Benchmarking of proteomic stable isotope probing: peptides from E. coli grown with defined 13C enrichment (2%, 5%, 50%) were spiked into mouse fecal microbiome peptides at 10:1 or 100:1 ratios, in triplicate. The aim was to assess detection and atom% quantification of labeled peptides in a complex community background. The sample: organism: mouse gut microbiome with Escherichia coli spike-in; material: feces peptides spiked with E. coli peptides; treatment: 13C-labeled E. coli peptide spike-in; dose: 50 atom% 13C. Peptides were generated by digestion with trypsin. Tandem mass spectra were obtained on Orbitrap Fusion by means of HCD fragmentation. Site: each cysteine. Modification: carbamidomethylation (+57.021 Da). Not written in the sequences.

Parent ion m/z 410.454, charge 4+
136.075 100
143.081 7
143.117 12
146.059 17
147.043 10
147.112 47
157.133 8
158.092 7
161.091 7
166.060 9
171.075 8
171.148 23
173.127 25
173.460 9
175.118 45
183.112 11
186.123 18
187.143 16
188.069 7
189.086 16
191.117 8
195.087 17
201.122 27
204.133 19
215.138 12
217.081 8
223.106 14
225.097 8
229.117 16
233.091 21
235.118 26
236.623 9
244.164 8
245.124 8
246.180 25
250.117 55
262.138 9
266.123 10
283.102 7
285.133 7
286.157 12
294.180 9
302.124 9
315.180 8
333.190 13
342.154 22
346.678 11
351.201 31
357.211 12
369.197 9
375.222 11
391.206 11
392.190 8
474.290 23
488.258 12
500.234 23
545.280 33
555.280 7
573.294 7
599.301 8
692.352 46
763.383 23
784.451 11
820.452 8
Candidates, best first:
  NYPHHGAVAFGHFGK (confidence 99%)
PTMs: none; Monoisotopic mass: 1637.7851 Da; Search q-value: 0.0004; Residues the ladder does not order: N1-V8
Peak labels:
Imm-Y	136.075
y1	147.112
y2-H2O	186.123
y2	204.133
a2	250.117
int. HGA	266.123
y3-H2O	333.190
int. FGH	342.154
y6 2+	346.678
y3	351.201
y4	488.258
int. PHHGA	500.234
y5	545.280
int. PHHGAV	599.301
y6	692.352
y7	763.383